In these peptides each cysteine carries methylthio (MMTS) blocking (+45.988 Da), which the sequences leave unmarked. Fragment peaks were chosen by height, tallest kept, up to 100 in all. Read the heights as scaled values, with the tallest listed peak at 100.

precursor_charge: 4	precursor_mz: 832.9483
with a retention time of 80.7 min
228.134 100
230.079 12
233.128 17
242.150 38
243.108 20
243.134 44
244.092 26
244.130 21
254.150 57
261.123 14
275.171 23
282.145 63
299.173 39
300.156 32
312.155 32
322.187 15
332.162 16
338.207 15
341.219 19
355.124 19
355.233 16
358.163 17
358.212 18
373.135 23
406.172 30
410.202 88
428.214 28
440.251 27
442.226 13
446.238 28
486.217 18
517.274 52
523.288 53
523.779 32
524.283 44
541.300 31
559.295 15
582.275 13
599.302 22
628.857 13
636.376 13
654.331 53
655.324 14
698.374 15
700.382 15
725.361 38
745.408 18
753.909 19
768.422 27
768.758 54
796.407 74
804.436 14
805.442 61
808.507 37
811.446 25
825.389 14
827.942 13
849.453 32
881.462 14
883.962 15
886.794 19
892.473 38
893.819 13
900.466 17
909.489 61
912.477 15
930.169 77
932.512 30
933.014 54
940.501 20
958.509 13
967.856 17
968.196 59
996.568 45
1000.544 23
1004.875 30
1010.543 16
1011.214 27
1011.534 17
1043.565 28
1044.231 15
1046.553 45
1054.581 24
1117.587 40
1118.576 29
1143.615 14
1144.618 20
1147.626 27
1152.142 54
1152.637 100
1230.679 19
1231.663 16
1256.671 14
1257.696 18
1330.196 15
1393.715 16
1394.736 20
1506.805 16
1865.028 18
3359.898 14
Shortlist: {"EAVQLIEDQPVDKPLFLYLAHLAAHAGNAGK": "99%"}
Modifications: none | Chemical formula: C152H238N40O44 | Theoretical neutral mass: 3327.7616 Da | Precursor mass error: +0.8 ppm | Cleavages seen: 20 of 30 | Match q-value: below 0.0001 | Protein match: Arylsulfatase B-like (LOC103517846, A0A1S3DG86) | Neutral mass: 3327.764 Da | Stretches of unproven order: E1-A2, I6-E7, D8-Q9, P10-D12, P14-F16, G27-N28, A29-K31
Fragment assignments: int(VQ) = 228.134, int(QL) = 242.150, int(AGN) = 243.108, int(IE) = 243.134, int(DQ) = 244.092, int(DK) = 244.130, y3 = 275.171, b3-H2O = 282.145, int(AVQ) = 299.173, b3 = 300.156, int(PVD) = 312.155, int(LAH) = 322.187, int(VQL) = 341.219, int(EDQ-H2O) = 355.124, int(QLI) = 355.233, int(IED) = 358.163, int(PLF) = 358.212, int(EDQ) = 373.135, b4-H2O = 410.202, b4 = 428.214, int(PVDK) = 440.251, y5 = 446.238, int(IEDQ) = 486.217, y6 = 517.274, b5-H2O = 523.288, y11^2 = 523.779, b5 = 541.300, y12^2 = 559.295, b6-H2O = 636.376, y7 = 654.331, y8 = 725.361, y15-NH3^2 = 745.408, y15^2 = 753.909, y22^3 = 768.422, y22^3 M+1 = 768.758, y9 = 796.407, y24^3 = 849.453, b24^3 = 892.473, y10 = 909.489, y26^3 = 930.169, y18^2 = 932.512, y18^2 M+1 = 933.014, y27^3 = 967.856, y19^2 = 996.568, y28^3 = 1010.543, y29^3 = 1043.565, y11 = 1046.553, y12 = 1117.587, y22-NH3^2 = 1143.615, y22^2 = 1152.142, y22^2 M+1 = 1152.637, y13 = 1230.679, y14 = 1393.715, y26^2 = 1394.736, y15 = 1506.805

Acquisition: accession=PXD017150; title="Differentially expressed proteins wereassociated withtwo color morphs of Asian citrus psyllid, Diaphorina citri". The biological source of the sample is Diaphorina citri. The study compares protein profiles of blue and non-blue (gray and yellow) color morphs of the Asian citrus psyllid, which differ in flight capacity and in how efficiently they transmit the Huanglongbing-associated bacterium. It also asks how infection with that bacterium changes the abundance of immunity-related proteins in each morph. Proteolysis: trypsin. Spectra from Q Exactive.